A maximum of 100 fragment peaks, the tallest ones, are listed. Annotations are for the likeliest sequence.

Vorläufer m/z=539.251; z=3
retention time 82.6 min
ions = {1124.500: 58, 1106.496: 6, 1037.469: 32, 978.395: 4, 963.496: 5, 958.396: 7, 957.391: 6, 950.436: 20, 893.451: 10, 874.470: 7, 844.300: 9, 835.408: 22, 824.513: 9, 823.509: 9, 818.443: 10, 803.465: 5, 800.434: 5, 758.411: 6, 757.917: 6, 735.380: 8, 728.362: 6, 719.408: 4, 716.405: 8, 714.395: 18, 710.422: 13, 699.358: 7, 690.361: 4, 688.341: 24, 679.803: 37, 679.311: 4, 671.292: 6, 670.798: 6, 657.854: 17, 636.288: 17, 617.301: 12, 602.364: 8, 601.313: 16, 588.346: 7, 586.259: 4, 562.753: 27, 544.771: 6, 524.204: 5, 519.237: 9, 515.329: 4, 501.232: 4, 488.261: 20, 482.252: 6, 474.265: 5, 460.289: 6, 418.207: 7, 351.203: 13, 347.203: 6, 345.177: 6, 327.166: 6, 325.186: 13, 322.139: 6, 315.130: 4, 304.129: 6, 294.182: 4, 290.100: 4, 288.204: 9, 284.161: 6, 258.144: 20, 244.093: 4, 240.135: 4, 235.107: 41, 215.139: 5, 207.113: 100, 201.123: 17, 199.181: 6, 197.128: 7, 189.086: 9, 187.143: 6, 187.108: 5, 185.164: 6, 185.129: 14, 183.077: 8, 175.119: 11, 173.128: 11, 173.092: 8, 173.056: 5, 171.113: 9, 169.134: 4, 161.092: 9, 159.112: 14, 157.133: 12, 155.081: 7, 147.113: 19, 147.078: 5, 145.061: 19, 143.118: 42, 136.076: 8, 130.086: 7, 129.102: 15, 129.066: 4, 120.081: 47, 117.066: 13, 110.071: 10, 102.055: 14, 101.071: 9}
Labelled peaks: 147.113 = y1; 294.182 = y2; 351.203 = y3; 488.261 = y4; 617.301 = y5; 688.341 = y6; 835.408 = y7; 418.207 = y7 2+; 950.436 = y8; 1037.469 = y9; 519.237 = y9 2+; 1124.500 = y10; 562.753 = y10 2+; 636.288 = y11 2+; 679.803 = y12 2+; 145.061 = b2; 258.144 = b3; 345.177 = b4; 129.102 = y1-H2O; 130.086 = y1-NH3; 1106.496 = y10-H2O; 670.798 = y12-H2O 2+; 671.292 = y12-NH3 2+; 240.135 = b3-H2O; 327.166 = b4-H2O; 117.066 = a2; 290.100 = int. SSD; 304.129 = int. SFS-H2O; 322.139 = int. SFS; 102.055 = immonium E; 110.071 = immonium H; 120.081 = immonium F
Proposed peptide: SGISFSSDFAEHGFK - firm, 99%
PTMs: none
Neutral mass: 1614.731 Da
Residues whose order the peaks leave open: S1-G2

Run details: The protease used was trypsin. MS/MS on Orbitrap Exploris 480, fragmentation by HCD.